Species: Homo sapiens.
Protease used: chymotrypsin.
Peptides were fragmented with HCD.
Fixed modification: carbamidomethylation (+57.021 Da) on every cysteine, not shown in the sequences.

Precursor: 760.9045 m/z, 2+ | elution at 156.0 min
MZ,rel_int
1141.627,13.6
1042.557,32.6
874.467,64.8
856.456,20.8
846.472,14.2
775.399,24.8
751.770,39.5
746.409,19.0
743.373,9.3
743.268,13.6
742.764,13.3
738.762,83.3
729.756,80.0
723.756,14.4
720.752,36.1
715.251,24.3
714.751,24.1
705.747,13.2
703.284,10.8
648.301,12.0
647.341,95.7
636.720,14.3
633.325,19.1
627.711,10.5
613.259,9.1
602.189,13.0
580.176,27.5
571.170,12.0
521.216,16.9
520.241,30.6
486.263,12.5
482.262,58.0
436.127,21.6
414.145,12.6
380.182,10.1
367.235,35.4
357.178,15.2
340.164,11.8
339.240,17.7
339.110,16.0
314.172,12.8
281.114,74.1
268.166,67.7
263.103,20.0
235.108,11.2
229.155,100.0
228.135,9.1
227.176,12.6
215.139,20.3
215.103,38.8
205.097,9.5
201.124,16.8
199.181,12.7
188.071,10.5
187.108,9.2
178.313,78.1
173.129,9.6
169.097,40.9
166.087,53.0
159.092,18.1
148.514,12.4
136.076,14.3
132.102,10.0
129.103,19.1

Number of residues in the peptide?
14 residues long.

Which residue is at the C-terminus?
Phenylalanine, i.e. F.

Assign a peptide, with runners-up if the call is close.
ILQDFTGVPAVVDF [99%]

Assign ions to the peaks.
ion	m/z
y1	166.087
y2	281.114
y3	380.182
y6	647.341
y7	746.409
b2	227.176
b7	775.399
b8	874.467
b10	1042.557
b11	1141.627
y2-H2O	263.103
b8-H2O	856.456
a2	199.181
a8	846.472
internal VPA	268.166
internal VVD	314.172
internal LQD	357.178
internal VPAV	367.235
internal PAVVD	482.262